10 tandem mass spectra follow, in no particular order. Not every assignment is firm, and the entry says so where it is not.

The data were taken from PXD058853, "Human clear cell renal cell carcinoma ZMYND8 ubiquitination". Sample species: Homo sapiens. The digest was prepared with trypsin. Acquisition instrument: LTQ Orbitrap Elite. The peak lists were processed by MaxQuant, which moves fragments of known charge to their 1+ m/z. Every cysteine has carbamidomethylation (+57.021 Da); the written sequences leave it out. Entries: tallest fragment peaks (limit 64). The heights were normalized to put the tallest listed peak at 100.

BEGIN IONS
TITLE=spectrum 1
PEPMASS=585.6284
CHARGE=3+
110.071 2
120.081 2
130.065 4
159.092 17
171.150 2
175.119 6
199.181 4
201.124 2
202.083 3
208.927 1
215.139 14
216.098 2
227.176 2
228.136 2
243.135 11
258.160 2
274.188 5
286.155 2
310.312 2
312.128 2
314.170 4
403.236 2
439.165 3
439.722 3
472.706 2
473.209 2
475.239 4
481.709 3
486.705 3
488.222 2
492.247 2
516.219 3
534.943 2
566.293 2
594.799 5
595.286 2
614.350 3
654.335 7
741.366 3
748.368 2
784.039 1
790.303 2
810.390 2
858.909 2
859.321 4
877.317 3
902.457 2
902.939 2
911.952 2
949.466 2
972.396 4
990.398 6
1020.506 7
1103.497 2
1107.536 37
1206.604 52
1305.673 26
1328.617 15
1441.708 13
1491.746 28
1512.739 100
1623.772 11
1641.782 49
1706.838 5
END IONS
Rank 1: IEAINQAIANEYEVR + a sodium ion in place of a proton (+21.982 Da) (site open)
How sure: 90%
What each peak is: 175.119 = y1, 215.139 = a2, 228.136 = internal IN, 243.135 = b2, 274.188 = y2, 314.170 = b3, 566.293 = y4, 748.368 = y13-NH3²⁺, 1328.617 = y11, 1441.708 = y12, 1512.739 = y13, 1623.772 = y14-H2O, 1641.782 = y14

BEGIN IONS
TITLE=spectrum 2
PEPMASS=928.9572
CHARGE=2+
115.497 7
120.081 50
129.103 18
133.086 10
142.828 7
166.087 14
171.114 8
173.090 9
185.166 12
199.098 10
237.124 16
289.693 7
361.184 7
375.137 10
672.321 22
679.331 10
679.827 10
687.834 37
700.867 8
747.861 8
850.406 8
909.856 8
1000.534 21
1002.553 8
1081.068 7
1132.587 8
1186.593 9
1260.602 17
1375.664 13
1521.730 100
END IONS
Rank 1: ATEEQLKTVMENFVAF
How sure: 99%
What each peak is: 120.081 = immonium F, 166.087 = y1, 171.114 = internal VA, 173.090 = b2, 237.124 = y2, 375.137 = internal MEN, 672.321 = b6, 687.834 = b12²⁺, 1000.534 = b9, 1521.730 = b13

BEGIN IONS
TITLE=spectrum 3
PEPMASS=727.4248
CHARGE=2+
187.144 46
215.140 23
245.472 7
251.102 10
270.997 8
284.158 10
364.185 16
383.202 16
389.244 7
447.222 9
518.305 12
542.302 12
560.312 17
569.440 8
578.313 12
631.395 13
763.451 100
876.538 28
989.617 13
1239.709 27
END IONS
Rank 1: TLSYLLPAIVHIN
How sure: 90%
What each peak is: 187.144 = a2, 215.140 = b2, 251.102 = internal SY, 284.158 = b3-H2O, 364.185 = internal LSY, 383.202 = y3, 447.222 = b4-H2O, 560.312 = b5-H2O, 578.313 = b5, 631.395 = internal PAIVHI, 763.451 = y7, 876.538 = y8, 989.617 = y9, 1239.709 = y11

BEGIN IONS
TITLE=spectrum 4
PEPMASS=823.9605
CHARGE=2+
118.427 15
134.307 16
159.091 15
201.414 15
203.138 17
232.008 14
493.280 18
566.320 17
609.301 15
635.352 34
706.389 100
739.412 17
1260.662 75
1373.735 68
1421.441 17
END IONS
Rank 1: GHVDILAPTVQELAAL
How sure: 90%
What each peak is: 203.138 = y2, 493.280 = b10-H2O²⁺, 566.320 = b11²⁺, 635.352 = b6, 706.389 = b7, 1260.662 = b12, 1373.735 = b13

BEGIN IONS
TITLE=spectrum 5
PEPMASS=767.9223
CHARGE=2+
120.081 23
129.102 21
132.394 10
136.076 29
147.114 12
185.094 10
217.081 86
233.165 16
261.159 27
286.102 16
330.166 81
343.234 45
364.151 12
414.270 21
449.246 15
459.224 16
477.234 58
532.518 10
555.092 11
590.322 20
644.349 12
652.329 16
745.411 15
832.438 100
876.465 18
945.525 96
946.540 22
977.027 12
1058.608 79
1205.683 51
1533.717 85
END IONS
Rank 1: SELFILSTTEAPVK
How sure: 99%
What each peak is: 120.081 = immonium F, 129.102 = y1-H2O, 147.114 = y1, 217.081 = b2, 233.165 = internal LF-CO, 261.159 = internal LF, 330.166 = b3, 343.234 = y3, 414.270 = y4, 459.224 = b4-H2O, 477.234 = b4, 590.322 = b5, 745.411 = y7, 832.438 = y8, 945.525 = y9, 1058.608 = y10, 1205.683 = y11

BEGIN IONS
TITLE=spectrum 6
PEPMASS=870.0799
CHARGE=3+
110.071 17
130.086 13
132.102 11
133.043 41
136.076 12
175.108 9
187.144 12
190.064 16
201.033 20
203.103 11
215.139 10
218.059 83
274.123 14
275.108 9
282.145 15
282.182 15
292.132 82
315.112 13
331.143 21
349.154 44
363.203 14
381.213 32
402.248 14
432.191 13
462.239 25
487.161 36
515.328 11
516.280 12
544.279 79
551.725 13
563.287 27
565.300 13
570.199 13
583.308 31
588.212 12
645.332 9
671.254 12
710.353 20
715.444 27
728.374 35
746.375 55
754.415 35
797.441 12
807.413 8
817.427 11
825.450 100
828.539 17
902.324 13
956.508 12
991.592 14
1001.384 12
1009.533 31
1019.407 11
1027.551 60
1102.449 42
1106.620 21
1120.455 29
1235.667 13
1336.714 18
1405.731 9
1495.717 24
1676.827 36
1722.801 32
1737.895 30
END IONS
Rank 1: TTPPSVYPLAPGCGDTTGSSVTLGCL
How sure: 90%
What each peak is: 132.102 = y1, 133.043 = immonium C(cam), 136.076 = immonium Y, 175.108 = a2, 203.103 = b2, 274.123 = y2-H2O, 282.145 = b3-H2O, 282.182 = internal PLA, 292.132 = y2, 315.112 = internal PGC, 331.143 = y3-H2O, 349.154 = y3, 381.213 = internal PPSV, 432.191 = internal TLGC, 462.239 = y4, 487.161 = internal PGCGD, 544.279 = internal PPSVY, 563.287 = y5, 565.300 = b6-H2O, 583.308 = b6, 588.212 = internal PGCGDT, 746.375 = b7, 956.508 = b9, 1009.533 = b10-H2O, 1027.551 = b10

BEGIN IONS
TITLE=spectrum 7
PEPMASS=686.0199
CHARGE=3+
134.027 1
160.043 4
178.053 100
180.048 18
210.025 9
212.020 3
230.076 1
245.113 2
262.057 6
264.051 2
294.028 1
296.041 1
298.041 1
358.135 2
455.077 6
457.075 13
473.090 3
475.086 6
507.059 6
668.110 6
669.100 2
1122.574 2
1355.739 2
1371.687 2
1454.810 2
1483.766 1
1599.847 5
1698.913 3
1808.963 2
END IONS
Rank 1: DNQVVQLHPSTVLDHKPE
How sure: 90%
What each peak is: 230.076 = b2, 245.113 = y2, 358.135 = b3, 1122.574 = y10, 1599.847 = y14, 1698.913 = y15, 1808.963 = y16-H2O

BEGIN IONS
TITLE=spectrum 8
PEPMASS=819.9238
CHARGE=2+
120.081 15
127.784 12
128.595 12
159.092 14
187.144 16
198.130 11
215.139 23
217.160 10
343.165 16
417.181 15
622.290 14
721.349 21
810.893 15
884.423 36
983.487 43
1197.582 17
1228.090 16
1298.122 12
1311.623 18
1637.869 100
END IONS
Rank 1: ITINDVVYVIDSCK
How sure: 99%
What each peak is: 187.144 = a2, 215.139 = b2, 622.290 = y5, 721.349 = y6, 884.423 = y7, 983.487 = y8, 1197.582 = y10, 1311.623 = y11

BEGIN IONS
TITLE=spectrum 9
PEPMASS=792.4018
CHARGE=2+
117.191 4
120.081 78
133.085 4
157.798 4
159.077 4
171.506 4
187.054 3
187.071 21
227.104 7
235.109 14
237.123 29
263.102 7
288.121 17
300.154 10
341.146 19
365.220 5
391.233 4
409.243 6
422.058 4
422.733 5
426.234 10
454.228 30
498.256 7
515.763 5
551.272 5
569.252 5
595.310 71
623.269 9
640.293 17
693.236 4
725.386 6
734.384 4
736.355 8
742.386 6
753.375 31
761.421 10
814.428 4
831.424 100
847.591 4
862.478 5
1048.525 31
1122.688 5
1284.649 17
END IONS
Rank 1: DAIPENLPPLTADFA
How sure: 90%
What each peak is: 120.081 = immonium F, 159.077 = a2, 187.071 = b2, 227.104 = internal PE, 235.109 = internal DF-CO, 237.123 = y2, 263.102 = internal DF, 288.121 = internal TAD, 300.154 = b3, 341.146 = internal PEN, 409.243 = internal PPLT, 454.228 = internal IPEN, 498.256 = internal PLTAD, 595.310 = internal PPLTAD, 623.269 = b6-NH3, 640.293 = b6, 725.386 = a7, 736.355 = b7-NH3, 753.375 = b7, 831.424 = y8, 1284.649 = y12

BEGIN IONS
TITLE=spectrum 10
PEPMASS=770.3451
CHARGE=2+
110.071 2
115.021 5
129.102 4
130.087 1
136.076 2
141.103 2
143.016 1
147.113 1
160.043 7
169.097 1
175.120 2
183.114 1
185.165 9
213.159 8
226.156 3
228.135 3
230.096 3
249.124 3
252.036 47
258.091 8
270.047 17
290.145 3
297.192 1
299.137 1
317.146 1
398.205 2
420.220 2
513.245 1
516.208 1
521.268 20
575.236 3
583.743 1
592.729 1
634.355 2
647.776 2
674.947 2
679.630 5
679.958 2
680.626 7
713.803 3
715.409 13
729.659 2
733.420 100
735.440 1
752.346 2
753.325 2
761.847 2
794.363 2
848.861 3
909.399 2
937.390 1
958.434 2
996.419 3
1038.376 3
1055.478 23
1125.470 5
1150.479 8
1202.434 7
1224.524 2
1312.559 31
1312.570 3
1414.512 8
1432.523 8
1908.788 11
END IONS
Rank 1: INPCPPCKECHK
How sure: 70%
Close rivals: something else (confidence 30%)
What each peak is: 110.071 = immonium H, 129.102 = y1-H2O, 130.087 = y1-NH3, 147.113 = y1, 228.135 = b2, 297.192 = a3, 647.776 = y10-H2O²⁺, 713.803 = y11²⁺, 761.847 = prec-NH3²⁺, 958.434 = y7, 1055.478 = y8, 1312.559 = y10